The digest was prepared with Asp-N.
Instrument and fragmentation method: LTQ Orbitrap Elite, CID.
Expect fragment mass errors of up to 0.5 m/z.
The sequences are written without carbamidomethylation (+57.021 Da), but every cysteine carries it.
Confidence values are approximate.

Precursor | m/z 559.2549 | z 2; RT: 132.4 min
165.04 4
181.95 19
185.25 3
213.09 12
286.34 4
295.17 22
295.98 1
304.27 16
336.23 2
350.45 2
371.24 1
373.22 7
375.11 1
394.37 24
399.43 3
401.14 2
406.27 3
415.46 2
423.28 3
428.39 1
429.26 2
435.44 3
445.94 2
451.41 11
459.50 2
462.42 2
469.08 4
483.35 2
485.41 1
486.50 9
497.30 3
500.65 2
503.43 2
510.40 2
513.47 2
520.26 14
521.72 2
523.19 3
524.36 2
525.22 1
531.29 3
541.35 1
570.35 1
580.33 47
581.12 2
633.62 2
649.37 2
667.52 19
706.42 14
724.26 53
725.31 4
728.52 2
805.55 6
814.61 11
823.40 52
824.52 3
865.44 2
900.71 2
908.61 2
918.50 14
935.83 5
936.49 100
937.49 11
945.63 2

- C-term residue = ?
  The residue is tyrosine (Y).

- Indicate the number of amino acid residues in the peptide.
  9 amino acid residues.

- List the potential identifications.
  DGMFSWVLY
Reliability: confident

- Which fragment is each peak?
  181.95 (y1+); 286.34 (b3-H2O+); 295.17 (y2+); 304.27 (b3+); 394.37 (y3+); 423.28 (a4+); 451.41 (b4+); 520.26 (b5-H2O+); 580.33 (y4+); 649.37 (y5-H2O+); 667.52 (y5+); 706.42 (b6-H2O+); 724.26 (b6+); 725.31 (b6+ 13C); 805.55 (b7-H2O+); 814.61 (y6+); 823.40 (b7+); 824.52 (b7+ 13C); 918.50 (b8-H2O+); 936.49 (b8+); 937.49 (b8+ 13C)

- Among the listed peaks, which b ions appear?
  b3, b4, b6, b7 and b8.